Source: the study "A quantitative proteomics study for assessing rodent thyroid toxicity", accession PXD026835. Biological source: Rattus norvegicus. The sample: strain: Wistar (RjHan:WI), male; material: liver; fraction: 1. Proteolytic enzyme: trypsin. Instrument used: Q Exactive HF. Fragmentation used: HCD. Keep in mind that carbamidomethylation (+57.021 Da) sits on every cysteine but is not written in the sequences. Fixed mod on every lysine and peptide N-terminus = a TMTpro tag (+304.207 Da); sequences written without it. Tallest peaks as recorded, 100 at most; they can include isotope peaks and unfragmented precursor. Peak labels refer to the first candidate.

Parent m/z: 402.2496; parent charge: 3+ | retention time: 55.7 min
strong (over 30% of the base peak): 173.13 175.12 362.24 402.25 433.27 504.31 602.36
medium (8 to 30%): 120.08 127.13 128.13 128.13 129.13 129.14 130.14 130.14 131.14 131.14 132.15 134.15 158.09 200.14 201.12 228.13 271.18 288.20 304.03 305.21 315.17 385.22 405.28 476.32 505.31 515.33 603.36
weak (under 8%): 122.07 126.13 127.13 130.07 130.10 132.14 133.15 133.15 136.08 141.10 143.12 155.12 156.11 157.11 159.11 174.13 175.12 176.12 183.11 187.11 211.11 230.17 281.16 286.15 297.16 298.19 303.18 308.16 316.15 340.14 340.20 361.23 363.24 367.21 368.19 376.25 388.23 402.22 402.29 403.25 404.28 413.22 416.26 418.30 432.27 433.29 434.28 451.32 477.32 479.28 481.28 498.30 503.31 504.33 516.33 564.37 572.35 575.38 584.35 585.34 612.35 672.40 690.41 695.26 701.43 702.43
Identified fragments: tag reporter at 126.13, tag reporter at 127.13, tag reporter at 127.13, tag reporter at 128.13, tag reporter at 128.13, tag reporter at 129.13, tag reporter at 129.14, tag reporter at 130.14, tag reporter at 130.14, tag reporter at 131.14, tag reporter at 131.14, tag reporter at 132.14, tag reporter at 132.15, tag reporter at 133.15, tag reporter at 133.15, tag reporter at 134.15, y1-H2O at 157.11, y1-NH3 at 158.09, internal VS-CO at 159.11, internal SL-CO at 173.13, internal SL-CO M+1 at 174.13, y1 at 175.12, y1 M+1 at 176.12, internal SL-H2O at 183.11, internal VS at 187.11, internal LN-CO at 200.14, internal SL at 201.12, internal LN at 228.13, y2-NH3 at 271.18, y2 at 288.20, internal SLN-H2O at 297.16, tag ion at 305.21, internal SLN at 315.17, b1 at 362.24, b1 M+1 at 363.24, y3-NH3 at 385.22, a2 at 405.28, b2 at 433.27, b2 M+1 at 434.28, a3 at 476.32, a3 M+1 at 477.32, y4-NH3 at 498.30, b3 at 504.31, b3 M+1 at 505.31, y4 at 515.33, y4 M+1 at 516.33, y5-H2O at 584.35, y5-NH3 at 585.34, y5 at 602.36, y5 M+1 at 603.36, b5-H2O at 672.40, b5 at 690.41, y6 at 701.43, y6 M+1 at 702.43
Putative IDs:
1. GAAVSLNIR (confidence 99%)
Calculated monoisotopic mass: 1203.7260 Da
Precursor mass error: +0.8 ppm
Share of listed intensity explained: 83%
Cleavages seen: 7 of 8
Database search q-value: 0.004
Observed mass: 1203.727 Da